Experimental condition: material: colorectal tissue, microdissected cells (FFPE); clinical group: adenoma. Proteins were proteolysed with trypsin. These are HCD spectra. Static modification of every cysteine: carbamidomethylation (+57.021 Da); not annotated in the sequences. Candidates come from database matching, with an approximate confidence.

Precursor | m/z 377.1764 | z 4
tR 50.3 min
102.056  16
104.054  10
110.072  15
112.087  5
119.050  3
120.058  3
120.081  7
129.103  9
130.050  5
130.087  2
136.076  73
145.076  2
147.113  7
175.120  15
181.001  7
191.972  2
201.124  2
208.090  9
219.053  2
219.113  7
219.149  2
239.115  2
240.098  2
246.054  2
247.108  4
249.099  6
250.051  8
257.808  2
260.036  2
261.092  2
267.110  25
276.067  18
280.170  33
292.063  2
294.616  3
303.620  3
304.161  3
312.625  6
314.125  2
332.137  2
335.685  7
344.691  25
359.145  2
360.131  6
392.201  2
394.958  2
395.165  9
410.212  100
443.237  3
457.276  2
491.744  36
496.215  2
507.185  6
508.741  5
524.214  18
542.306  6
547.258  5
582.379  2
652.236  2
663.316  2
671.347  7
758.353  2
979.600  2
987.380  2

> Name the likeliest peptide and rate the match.
HEQEYMEVRER
Estimated confidence: 99%

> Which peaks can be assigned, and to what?
y(6)++ (410.212), imm. Y (136.076), y(7)++ (491.744), y(4)++ (280.170), b(2) (267.110), y(5)++ (344.691), b(4) (524.214), imm. E (102.056), y(1) (175.120), imm. H (110.072), imm. M (104.054), b(3) (395.165), y(5)-H2O++ (335.685), y(5)-NH3 (671.347), b(2)-H2O (249.099), y(4)-NH3 (542.306), b(4)-NH3 (507.185), y(8)-H2O++ (547.258), imm. R-NH3 (112.087), y(3)-NH3 (443.237), y(2) (304.161), a(2) (239.115), a(4) (496.215), int. ME (261.092)